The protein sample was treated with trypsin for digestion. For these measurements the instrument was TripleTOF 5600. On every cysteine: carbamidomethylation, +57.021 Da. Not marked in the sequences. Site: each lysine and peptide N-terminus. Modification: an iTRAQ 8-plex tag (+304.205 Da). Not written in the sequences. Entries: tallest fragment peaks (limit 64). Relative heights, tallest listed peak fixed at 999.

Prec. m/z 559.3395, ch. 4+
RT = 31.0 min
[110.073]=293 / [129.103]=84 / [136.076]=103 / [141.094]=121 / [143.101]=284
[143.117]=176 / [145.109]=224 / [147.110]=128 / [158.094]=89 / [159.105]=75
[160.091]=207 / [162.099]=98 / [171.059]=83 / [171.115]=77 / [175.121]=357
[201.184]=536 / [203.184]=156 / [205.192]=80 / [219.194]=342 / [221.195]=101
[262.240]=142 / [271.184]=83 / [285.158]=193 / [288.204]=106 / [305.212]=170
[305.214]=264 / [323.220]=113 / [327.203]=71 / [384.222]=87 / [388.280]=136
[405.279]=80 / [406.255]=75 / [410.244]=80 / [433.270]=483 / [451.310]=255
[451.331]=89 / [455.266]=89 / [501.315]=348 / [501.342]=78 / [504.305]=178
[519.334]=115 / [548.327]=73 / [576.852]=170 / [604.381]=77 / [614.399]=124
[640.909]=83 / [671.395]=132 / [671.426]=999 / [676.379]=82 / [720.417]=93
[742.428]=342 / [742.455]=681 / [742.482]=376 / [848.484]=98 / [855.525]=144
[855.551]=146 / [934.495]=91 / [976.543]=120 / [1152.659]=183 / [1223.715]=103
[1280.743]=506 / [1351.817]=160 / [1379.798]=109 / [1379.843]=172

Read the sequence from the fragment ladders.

Precursor neutral mass is 2233.329 Da (m/z 559.3395, charge state 4+).

The y ions, taken from the C-terminus, build up from water plus a proton (19.018):
y1 175.121: +156.103 = R
y2 288.204: +113.083 = L/I
y4 501.315: +213.111 = a gap consistent with G + R, or N + V
y5 614.399: +113.084 = L/I
y6 671.426: +57.027 = G
y7 742.455: +71.029 = A
y8 855.551: +113.096 = L/I
Interval from the last y ion to the full peptide (MH+): 1378.79 = residues left unassigned

b series, read from the N-terminus, beginning at a proton (1.007):
b1 433.270: +432.263 = Q with the terminal +304.21
b2 504.305: +71.035 = A
b ion 1223.715: +719.410 = residues left unassigned
b ion 1280.743: +57.028 = G
b ion 1379.798: +99.055 = V

Together the steps give QA{719.410}GVLAGL{213.111}LR, with each open stretch written as its mass. L is written for L/I.

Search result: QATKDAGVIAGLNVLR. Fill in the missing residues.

The gap of 719.410 is TK[+304.2054]DA, calculated 719.412.
The gap of 213.111 is NV, calculated 213.111.
Total: 2233.337 Da calculated, 2233.329 Da from the precursor.

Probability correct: 0.99
Labelled peaks:
y(6)	671.426
y(7)	742.455
b(7)	1280.743
b(1)	433.270
y(1)	175.121
y(4)	501.315
GLN internal	285.158
b(2)	504.305
b(5)(2+)	576.852
intact tag	305.212
a(8)	1351.817
y(8)	855.551
y(5)	614.399
b(4)(2+)	519.334
b(8)	1379.798
y(2)	288.204
b(6)	1223.715
ATKD internal	720.417
y(1)-NH3	158.094
GLNV internal	384.222
a(1)	405.279
LNV internal	327.203